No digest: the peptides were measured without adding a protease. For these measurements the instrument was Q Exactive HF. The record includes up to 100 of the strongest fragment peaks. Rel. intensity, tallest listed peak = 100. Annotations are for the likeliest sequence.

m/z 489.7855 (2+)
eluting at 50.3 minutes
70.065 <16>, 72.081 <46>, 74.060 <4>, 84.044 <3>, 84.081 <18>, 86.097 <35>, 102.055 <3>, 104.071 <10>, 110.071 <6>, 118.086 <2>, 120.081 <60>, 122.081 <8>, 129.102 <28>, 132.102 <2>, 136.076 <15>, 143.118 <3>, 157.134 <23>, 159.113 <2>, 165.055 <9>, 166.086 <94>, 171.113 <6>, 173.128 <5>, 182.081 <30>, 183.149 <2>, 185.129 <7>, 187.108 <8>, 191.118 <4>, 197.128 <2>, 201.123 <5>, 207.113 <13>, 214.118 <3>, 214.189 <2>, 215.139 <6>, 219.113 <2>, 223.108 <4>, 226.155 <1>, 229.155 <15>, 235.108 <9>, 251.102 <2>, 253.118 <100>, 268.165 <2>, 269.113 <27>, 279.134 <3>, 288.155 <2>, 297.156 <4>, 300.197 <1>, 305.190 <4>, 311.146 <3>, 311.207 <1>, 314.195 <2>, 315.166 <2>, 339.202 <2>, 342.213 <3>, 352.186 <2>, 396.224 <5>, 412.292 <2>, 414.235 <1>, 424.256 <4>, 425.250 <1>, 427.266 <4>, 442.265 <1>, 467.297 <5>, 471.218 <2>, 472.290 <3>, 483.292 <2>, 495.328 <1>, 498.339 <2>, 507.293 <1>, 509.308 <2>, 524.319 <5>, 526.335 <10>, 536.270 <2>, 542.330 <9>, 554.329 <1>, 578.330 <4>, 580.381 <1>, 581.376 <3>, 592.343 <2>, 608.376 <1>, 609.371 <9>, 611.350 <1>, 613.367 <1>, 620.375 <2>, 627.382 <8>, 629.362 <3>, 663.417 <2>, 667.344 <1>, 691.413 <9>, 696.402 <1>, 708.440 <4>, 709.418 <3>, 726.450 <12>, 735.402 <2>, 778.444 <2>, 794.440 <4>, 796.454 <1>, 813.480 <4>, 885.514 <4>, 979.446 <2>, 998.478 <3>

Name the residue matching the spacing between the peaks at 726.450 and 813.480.
The observed gap, 87.030, agrees with the residue mass of serine (S), 87.032.

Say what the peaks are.
166.086 is y1 +F, 253.118 is y2 +S, 352.186 is y3 +V, 794.440 is y7, 185.129 is b2 +AL, 427.266 is b4 +KN, 526.335 is b5 +V, 627.382 is b6 +T, 314.195 is b6++, 726.450 is b7 +V, 813.480 is b8 +S, 235.108 is y2-H2O, 509.308 is b5-NH3, 609.371 is b6-H2O, 305.190 is b6-H2O++, 708.440 is b7-H2O, 709.418 is b7-NH3, 796.454 is b8-NH3, 157.134 is a2, 498.339 is a5, 159.113 is int. VS-CO, 173.128 is int. VT-CO, 187.108 is int. VS, 201.123 is int. VT, 214.118 is int. NV, 288.155 is int. TVS, 297.156 is int. NVT-H2O, 315.166 is int. NVT, 342.213 is int. KNV, 414.235 is int. NVTV, 72.081 is immonium V, 74.060 is immonium T, 84.081 is immonium K-NH3, 86.097 is immonium L/I, 120.081 is immonium F

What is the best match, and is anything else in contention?
ALKNVTVSF [0.99]

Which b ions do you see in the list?
b2, b4, b5, b6, b7 and b8.

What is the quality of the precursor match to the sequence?
Since the calculated m/z is 489.7846, the error works out to +1.9 ppm.

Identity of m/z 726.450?
The annotation at m/z 726.450 is b7, which stands for the first 7 residues (ALKNVTV), charge 1+.

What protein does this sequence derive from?
Centromere protein N (CENPN, Q96H22, Homo sapiens), residues 115 to 123.